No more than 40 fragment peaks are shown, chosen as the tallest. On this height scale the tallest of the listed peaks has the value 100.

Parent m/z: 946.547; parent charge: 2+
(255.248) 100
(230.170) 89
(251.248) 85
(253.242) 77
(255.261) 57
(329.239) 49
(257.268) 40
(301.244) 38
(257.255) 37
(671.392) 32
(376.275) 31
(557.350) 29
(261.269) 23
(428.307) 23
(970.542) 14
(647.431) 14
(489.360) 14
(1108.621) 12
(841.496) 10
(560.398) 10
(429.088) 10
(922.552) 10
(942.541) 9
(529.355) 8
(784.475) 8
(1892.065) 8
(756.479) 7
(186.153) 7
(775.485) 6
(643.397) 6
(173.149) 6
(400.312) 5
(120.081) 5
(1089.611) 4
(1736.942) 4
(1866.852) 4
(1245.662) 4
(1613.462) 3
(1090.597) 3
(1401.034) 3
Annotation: 376.275 -> y1, 489.360 -> y2, 560.398 -> y3, 647.431 -> y4, 775.485 -> y5, 922.552 -> y6, 1108.621 -> y8, 329.239 -> b1, 428.307 -> b2, 557.350 -> b3, 671.392 -> b4, 784.475 -> b5, 841.496 -> b6, 970.542 -> b7, 1245.662 -> b9, 1090.597 -> y8-H2O, 301.244 -> a1, 400.312 -> a2, 529.355 -> a3, 643.397 -> a4, 756.479 -> a5, 942.541 -> a7, 120.081 -> imm(F), 230.170 -> whole tag
Putative peptide: (tmt)-VVENLGEFQSALK(tmt)
Match probability: 0.99
Also possible: nothing close
Molecular formula: C80[13C]8H144N18[15N]2O25; Calculated mass: 1891.0821 Da; Explained intensity: 48%; Backbone bonds with an ion: 12 of 12

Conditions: Species: Cyprinodon variegatus. The sample: run type: fraction series; material: liver; sex: male; TMT mix: 5 ethinyl estradiol 100 ng/L pools and 5 solvent control (DMSO) pools; time: 7 days exposure. The protease used was trypsin. The instrument used was LTQ Orbitrap Elite.